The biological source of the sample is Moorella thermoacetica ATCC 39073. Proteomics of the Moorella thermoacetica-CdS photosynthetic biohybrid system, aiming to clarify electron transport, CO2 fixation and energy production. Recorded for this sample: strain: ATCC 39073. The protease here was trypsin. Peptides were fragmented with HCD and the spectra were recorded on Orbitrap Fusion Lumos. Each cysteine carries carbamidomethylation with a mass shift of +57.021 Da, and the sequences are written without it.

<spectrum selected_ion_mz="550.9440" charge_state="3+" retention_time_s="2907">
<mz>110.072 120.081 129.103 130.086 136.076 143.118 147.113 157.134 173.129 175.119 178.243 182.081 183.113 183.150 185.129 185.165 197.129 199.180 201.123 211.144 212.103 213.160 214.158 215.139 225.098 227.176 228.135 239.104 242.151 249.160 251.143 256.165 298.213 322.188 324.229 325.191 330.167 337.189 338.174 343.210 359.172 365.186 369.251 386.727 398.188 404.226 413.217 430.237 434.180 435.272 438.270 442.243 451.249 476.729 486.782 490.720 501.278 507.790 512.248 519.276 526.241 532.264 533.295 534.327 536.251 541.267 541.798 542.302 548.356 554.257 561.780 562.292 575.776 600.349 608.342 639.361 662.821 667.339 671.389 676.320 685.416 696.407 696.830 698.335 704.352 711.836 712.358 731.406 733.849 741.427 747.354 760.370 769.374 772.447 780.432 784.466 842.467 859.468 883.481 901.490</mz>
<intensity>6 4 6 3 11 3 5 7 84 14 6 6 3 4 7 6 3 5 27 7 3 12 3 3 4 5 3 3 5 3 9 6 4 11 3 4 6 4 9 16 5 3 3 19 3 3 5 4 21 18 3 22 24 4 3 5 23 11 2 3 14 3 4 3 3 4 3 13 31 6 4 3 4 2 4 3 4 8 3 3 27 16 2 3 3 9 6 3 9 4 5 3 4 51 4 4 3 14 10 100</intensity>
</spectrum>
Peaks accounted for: 175.119 -> y_1 +R | 404.226 -> y_4 +AAS | 501.278 -> y_5 +P | 251.143 -> y_5++ | 600.349 -> y_6 +V | 671.389 -> y_7 +A | 784.466 -> y_8 +L | 662.821 -> y_14++ | 698.335 -> y_15++ +A | 733.849 -> y_16++ +A | 769.374 -> y_17++ +A | 185.129 -> b_2 +LA | 256.165 -> b_3 +A | 760.370 -> y_17-H2O++ | 157.134 -> a_2
Candidates, best first:
1. LAAAGTAASDLAVPAASR and a calcium ion in place of two protons (+37.947 Da), position not fixed by the fragments (confidence 40%)
2. anything else (confidence 60%)
Observed mass: 1649.810 Da